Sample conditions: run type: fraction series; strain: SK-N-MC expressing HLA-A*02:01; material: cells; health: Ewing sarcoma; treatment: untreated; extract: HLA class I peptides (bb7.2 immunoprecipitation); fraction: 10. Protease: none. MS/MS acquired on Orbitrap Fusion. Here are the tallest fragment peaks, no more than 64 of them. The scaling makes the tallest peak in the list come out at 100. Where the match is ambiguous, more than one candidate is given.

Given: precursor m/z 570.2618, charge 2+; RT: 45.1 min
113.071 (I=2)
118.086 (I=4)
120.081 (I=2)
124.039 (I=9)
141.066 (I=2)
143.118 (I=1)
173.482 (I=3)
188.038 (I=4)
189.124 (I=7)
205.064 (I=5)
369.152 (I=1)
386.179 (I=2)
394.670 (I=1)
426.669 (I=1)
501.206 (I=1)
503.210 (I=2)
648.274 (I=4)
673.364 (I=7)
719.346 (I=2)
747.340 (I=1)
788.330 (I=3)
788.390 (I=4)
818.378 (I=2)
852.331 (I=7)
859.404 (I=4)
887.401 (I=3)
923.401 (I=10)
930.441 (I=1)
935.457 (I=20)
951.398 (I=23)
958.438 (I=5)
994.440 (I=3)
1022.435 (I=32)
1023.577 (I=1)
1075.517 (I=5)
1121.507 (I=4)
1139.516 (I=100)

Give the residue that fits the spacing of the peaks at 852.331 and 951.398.
The distance between the peaks is 99.067, which fits the residue mass of valine (V), 99.068.

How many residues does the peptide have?
Peptide length = 10 residues.

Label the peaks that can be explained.
m/z 118.086: y(1)
m/z 120.081: Imm-F
m/z 141.066: b(2)-CH4SO
m/z 189.124: y(2)
m/z 205.064: b(2)
m/z 369.152: b(6)(2+)
m/z 386.179: internal-DNR
m/z 426.669: b(7)(2+)
m/z 501.206: internal-DNRD
m/z 503.210: b(9)-NH3(2+)
m/z 673.364: y(6)
m/z 788.330: b(7)-CH4SO
m/z 788.390: y(7)
m/z 852.331: b(7)
m/z 887.401: b(8)-CH4SO
m/z 923.401: a(8)
m/z 935.457: y(8)
m/z 951.398: b(8)
m/z 958.438: b(9)-CH4SO
m/z 994.440: a(9)
m/z 1022.435: b(9)
m/z 1139.516: precursor

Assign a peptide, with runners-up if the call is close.
GM[+15.9949]FDNRDVAV [very high]

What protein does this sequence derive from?
Serine/threonine-protein kinase/endoribonuclease IRE1 (ERN1, O75460), residues 589 to 598.

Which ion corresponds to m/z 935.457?
m/z 935.457, ion y(8), the last 8 residues (FDNRDVAV), charge 1+.